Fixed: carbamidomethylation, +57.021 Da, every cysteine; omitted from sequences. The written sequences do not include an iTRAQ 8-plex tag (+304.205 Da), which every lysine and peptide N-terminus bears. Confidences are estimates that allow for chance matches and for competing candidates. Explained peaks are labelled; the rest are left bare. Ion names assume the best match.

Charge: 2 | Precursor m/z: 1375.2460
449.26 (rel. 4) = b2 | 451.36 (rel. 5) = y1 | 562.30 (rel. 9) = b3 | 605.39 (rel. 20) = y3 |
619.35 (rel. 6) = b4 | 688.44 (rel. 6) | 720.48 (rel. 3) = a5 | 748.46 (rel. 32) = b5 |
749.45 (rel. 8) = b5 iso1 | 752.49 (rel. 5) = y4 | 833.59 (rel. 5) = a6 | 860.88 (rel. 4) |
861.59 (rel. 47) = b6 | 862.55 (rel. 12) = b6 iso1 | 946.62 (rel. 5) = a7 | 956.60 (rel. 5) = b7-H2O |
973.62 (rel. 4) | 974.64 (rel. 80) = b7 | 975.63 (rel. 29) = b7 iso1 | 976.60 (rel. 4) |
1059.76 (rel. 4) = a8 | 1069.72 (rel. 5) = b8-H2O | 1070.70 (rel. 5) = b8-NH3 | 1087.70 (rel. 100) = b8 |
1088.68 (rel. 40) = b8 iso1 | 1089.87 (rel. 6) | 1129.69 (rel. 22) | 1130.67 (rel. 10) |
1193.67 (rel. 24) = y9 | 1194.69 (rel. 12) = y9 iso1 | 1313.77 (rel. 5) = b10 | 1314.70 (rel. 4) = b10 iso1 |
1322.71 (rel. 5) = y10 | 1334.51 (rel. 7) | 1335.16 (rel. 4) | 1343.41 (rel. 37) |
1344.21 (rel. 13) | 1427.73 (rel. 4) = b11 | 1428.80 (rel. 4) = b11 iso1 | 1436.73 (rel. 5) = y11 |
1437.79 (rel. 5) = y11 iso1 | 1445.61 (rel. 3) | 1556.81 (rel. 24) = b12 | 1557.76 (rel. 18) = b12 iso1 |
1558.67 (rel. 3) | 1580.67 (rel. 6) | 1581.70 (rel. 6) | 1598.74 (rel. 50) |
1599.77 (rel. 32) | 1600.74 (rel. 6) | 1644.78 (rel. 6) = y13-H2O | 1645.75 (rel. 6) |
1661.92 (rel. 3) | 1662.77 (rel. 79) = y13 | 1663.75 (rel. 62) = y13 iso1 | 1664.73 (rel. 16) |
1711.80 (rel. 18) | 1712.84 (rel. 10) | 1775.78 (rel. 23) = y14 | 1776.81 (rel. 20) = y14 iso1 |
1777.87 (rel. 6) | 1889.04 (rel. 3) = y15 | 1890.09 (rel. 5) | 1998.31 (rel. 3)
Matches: {"SGLGELILPENEPGSSIM[Oxidation]PGK": 0.99}
Mods: oxidation on M18
Chemical formula: C106[13C]14H201N29[15N]2O39S
Theoretical neutral mass: 2748.4829 Da
Precursor error: -2.0 ppm
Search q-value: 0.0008
Source protein: Fumarate hydratase, mitochondrial (Fh, P14408)
Position in protein: 348-368
Order taken from the database: S1-G2, P9-E10, P13-I17, P19-G20

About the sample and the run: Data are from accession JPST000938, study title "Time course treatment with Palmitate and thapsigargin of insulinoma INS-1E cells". Sample: Rattus rattus. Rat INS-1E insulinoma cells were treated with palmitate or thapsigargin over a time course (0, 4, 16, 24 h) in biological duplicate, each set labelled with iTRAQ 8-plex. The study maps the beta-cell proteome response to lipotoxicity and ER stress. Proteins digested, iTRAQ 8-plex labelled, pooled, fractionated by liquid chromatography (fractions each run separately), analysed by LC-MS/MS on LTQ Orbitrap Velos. The sample: material: INS-1E insulinoma cells; strain: INS-1E. The proteins had been digested by trypsin. Fragmentation by CID; spectra measured on LTQ Orbitrap Velos. Fragment tolerance: 0.5 m/z.